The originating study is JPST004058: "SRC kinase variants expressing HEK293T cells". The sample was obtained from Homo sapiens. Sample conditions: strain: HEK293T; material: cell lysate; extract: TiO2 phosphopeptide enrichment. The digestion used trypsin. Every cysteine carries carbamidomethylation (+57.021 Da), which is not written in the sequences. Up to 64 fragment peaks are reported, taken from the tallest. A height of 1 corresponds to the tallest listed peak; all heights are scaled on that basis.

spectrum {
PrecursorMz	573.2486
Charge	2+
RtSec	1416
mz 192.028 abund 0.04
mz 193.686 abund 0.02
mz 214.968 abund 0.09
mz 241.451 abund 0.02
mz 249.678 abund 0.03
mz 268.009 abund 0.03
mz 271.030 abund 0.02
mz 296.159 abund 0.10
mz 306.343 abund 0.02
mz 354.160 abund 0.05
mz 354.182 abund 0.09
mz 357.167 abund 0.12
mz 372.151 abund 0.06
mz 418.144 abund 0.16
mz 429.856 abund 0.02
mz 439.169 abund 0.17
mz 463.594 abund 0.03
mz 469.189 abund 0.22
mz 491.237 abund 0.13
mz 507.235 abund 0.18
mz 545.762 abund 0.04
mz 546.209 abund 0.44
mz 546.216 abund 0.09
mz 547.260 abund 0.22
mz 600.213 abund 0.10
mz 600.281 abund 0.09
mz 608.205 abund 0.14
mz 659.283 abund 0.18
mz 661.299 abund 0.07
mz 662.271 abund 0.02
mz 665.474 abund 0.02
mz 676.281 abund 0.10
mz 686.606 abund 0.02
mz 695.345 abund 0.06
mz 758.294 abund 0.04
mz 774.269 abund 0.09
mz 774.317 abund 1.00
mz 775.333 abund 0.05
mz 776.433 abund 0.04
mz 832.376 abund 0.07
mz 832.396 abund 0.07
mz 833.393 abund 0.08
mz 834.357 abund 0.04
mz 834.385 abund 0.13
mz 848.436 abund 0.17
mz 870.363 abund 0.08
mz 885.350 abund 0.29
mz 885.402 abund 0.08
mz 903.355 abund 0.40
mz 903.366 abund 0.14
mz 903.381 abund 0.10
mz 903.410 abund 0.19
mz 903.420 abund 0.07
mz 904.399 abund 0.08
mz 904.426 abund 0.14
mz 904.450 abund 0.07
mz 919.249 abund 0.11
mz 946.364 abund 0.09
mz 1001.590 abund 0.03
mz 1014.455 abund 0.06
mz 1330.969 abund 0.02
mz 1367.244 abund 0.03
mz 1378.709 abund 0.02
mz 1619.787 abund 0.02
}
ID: EIEDLQY[Phospho]R [0.99]
PTMs: phosphorylation on Y7 | Formula: C46H73N12O20P | Mass error: +2.2 ppm | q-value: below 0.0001 | From protein: RPA-related protein RADX (RADX, Q6NSI4) | Residues: 538-545 | Protein's organism: Homo sapiens | Residues the ladder does not order: E1-I2, Y7-R8
Ions assigned: y2 = 418.144 | y3 = 546.209 | y4 = 659.283 | y5 = 774.317 | y6 = 903.366 | b5 = 600.281 | y6-H2O = 885.350 | b3-H2O = 354.160 | b4-H2O = 469.189